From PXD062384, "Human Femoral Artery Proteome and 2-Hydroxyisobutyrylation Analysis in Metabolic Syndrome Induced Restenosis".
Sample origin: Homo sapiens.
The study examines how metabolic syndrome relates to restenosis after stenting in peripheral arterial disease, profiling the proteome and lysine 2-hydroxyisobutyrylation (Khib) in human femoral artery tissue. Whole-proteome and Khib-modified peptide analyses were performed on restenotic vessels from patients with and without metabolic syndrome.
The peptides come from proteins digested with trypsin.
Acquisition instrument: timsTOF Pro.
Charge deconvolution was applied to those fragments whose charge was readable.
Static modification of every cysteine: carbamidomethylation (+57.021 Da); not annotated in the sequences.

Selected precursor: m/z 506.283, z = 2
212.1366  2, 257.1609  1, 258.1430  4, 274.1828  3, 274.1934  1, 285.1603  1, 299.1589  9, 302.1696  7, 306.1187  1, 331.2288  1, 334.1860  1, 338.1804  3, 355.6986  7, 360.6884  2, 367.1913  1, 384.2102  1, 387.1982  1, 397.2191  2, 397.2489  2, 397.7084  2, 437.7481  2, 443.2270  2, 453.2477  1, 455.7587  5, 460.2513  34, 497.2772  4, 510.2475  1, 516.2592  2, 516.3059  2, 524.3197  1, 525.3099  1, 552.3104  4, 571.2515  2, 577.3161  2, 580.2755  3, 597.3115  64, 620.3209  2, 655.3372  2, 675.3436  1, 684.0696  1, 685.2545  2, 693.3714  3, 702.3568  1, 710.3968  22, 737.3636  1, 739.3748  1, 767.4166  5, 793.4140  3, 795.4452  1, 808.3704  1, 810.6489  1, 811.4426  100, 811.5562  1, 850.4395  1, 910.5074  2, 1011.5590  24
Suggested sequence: TVTLHGEVR
Estimated probability: 0.99
Matched intensity: 84% | Bonds covered: 6 of 8 | Observed mass: 1010.551 Da | Peptide ends: one end was not made by the enzyme | Stretches of unproven order: G6-E7, V8-R9
Peak labels:
mz,ion
257.1609,y2-17
274.1828,y2
299.1589,y5(2+)
302.1696,b3
355.6986,y6(2+)
360.6884,b7-18(2+)
397.2191,y7-18(2+)
397.2489,b4-18
397.7084,y7-17(2+)
443.2270,y4-17
455.7587,y8(2+)
460.2513,y4
497.2772,p-18(2+)
524.3197,a5
552.3104,b5
580.2755,y5-17
597.3115,y5
693.3714,y6-17
710.3968,y6
811.4426,y7
910.5074,y8
1011.5590,p